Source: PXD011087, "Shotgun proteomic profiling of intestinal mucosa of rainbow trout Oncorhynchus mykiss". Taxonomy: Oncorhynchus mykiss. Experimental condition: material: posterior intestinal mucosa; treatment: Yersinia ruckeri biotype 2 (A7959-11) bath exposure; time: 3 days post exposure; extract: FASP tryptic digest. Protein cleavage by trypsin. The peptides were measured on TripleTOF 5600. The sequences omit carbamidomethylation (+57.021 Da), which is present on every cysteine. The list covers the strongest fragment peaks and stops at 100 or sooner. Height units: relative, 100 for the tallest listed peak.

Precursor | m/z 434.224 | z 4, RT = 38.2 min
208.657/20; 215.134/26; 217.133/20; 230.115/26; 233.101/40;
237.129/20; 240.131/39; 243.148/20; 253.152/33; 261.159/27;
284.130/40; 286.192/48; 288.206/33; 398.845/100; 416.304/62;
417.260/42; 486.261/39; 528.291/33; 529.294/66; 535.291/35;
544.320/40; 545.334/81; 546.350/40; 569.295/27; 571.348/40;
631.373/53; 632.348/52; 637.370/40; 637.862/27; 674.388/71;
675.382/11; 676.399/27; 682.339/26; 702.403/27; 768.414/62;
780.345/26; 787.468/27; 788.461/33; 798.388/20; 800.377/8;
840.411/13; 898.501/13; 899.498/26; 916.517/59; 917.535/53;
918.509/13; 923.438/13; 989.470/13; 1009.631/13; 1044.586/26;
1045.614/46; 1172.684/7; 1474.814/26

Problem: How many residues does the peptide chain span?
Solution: Length: 14 residues.

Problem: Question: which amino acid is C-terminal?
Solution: K (lysine).

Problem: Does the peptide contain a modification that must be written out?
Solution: None to report.

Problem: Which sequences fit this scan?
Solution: MEAETQKELEELRK (secure)

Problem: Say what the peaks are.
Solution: 416.304 is y3; 208.657 is y3²⁺; 545.334 is y4; 674.388 is y5; 787.468 is y6; 916.517 is y7; 1044.586 is y8; 1172.684 is y9; 637.370 is y10²⁺; 286.192 is y2-NH3; 898.501 is y7-H2O; 899.498 is y7-NH3; 800.377 is b7-H2O; 233.101 is a2

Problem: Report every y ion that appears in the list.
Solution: y3, y4, y5, y6, y7, y8, y9 and y10.